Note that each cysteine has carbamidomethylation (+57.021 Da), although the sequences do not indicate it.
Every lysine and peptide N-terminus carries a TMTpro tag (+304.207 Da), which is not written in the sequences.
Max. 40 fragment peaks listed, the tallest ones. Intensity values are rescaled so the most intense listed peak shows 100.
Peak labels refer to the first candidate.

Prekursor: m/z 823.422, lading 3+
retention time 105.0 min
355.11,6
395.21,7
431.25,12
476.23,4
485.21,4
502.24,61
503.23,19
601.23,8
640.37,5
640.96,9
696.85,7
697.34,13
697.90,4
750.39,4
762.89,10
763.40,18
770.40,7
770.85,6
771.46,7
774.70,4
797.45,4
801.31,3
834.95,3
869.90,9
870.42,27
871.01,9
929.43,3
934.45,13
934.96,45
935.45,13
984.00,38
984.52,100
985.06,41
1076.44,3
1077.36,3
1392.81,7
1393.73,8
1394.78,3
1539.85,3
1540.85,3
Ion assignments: y4 at 502.24; y5 +V at 601.23; y7 +AE at 801.31; y8 +Q at 929.43; y9 +F at 1076.44; b9++ at 640.37; b10 +I at 1392.81; b10++ at 697.34; b11 +F at 1539.85; b11++ at 770.40; b13++ +QA at 869.90; b14++ +E at 934.96; b15++ +V at 984.52; y4-NH3 at 485.21; b5-H2O at 771.46; y4 M+1 at 503.23; b10 M+1 at 1393.73; b11 M+1 at 1540.85
Likeliest peptide: AVSLNVEDFIFQAEVPQEE (fairly high)
Chemical formula: C105[13C]7H171N23[15N]2O37; Calculated mass: 2467.2443 Da; Matched intensity: 56%; Source protein: Transcription termination/antitermination protein NusG (nusG, A0A291QE65); Protein's organism: Streptomyces formicae; Neutral mass: 2467.244 Da

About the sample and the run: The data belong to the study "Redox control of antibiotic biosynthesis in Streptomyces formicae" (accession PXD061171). The sample was sourced from Streptomyces formicae. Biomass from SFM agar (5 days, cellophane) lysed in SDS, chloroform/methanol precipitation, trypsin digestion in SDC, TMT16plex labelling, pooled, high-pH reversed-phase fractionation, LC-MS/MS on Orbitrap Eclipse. Conditions of this sample: material: whole-cell biomass; medium: SFM agar; time: 5 days growth. Proteolytic enzyme: trypsin. Acquisition: CID on Orbitrap Eclipse. Fragments were measured at unit resolution, so match them within 0.5 m/z.